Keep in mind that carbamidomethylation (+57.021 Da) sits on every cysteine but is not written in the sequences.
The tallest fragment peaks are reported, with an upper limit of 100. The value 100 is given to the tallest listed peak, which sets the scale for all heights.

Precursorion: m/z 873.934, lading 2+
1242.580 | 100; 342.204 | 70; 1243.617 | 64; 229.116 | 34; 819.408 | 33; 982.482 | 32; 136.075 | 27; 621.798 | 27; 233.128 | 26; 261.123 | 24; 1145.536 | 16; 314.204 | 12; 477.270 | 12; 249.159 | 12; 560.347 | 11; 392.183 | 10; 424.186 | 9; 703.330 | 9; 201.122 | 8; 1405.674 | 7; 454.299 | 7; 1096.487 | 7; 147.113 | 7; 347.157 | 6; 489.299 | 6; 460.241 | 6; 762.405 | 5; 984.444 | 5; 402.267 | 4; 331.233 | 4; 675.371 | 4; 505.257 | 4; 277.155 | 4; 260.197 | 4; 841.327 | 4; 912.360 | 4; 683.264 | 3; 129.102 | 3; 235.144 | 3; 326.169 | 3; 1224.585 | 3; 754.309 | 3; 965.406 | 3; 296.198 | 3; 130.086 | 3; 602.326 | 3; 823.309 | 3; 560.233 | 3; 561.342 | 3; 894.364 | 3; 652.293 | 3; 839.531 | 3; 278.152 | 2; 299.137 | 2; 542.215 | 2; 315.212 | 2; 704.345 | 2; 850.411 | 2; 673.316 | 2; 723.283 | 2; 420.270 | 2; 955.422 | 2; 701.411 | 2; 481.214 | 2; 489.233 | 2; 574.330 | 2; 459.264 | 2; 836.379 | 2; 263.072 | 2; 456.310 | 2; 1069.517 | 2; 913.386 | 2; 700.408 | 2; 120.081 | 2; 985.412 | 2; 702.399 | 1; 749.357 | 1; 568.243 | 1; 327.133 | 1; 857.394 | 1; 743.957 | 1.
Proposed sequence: LDIYPYYGSDASAAIK - 99%
Mods: none; Molecular formula: C81H119N17O26; Bonds covered: 14 of 15; Taxon: Bacillus subtilis; Precursor neutral mass: 1745.853 Da; Order taken from the database: L1-D2
Explained peaks: 1242.58 is y12; 342.20 is b3; 229.12 is b2; 819.41 is y9; 982.48 is y10; 136.08 is imm(Y); 621.80 is y12++; 233.13 is internal YP-CO; 261.12 is internal YP; 1145.54 is y11; 314.20 is a3; 477.27 is a4; 249.16 is internal IY-CO; 560.35 is y6; 392.18 is internal DIY; 424.19 is internal YPY; 703.33 is y13++; 201.12 is a2; 1405.67 is y13; 147.11 is y1; 489.30 is y5; 762.41 is y8; 402.27 is y4; 331.23 is y3; 675.37 is y7; 505.26 is b4; 277.16 is internal IY; 260.20 is y2; 683.26 is internal PYYGSD; 129.10 is y1-H2O; 1224.59 is y12-H2O; 130.09 is y1-NH3; 602.33 is b5; 299.14 is internal YY-CO; 489.23 is internal DIYP; 568.24 is internal PYYGS; 327.13 is internal YY

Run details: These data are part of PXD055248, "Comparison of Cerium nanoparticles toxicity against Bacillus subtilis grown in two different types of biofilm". Sample organism: Bacillus subtilis. Recorded for this sample: strain: NCIB3610. The protease here was trypsin. Tandem mass spectra were obtained on Q Exactive.